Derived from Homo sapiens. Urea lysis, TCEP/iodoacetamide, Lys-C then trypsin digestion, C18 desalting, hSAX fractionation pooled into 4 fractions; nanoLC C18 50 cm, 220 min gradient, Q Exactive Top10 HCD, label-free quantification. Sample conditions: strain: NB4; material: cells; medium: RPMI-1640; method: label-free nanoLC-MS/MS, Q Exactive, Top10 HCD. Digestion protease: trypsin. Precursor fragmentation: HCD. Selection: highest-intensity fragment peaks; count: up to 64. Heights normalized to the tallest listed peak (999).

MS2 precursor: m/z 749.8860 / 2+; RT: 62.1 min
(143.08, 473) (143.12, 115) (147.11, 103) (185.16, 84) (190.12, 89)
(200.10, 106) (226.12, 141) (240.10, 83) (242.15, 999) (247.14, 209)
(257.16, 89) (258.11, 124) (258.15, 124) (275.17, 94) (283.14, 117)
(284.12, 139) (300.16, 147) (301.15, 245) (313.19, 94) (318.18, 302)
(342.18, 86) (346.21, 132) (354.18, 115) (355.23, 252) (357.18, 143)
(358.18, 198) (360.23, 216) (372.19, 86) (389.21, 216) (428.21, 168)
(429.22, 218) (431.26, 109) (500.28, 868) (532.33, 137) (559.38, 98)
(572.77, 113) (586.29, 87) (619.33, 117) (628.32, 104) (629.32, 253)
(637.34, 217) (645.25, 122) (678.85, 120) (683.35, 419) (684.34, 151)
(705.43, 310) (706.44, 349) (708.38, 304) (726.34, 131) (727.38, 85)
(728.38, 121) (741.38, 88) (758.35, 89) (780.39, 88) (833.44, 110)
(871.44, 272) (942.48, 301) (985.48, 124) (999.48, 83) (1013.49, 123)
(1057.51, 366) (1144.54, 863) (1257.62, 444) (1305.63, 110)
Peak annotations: 147.11: y1 +K | 275.17: y2 +Q | 500.28: y4 +PQ | 637.34: y5 +H | 708.38: y6 +A | 871.44: y7 +Y | 942.48: y8 +A | 1057.51: y9 +D | 1144.54: y10 +S | 572.77: y10(2+) | 1257.62: y11 +L | 629.32: y11(2+) | 678.85: y12(2+) +V | 143.08: b1 +[+43.0058]-V | 242.15: b2 +V | 355.23: b3 +L | 628.32: b6 +SDA | 257.16: y2-H2O | 258.15: y2-NH3 | 741.38: p-NH3(2+) | 226.12: internal PQ | 354.18: internal PQQ
Hits:
  [+43.0058]-VVLSDAYAHPQQK: 99%
Formula: C66H103N19O21
Precursor mass error: -0.1 ppm
Intensity explained: 52%
Bond coverage: 11 of 12
Species: Homo sapiens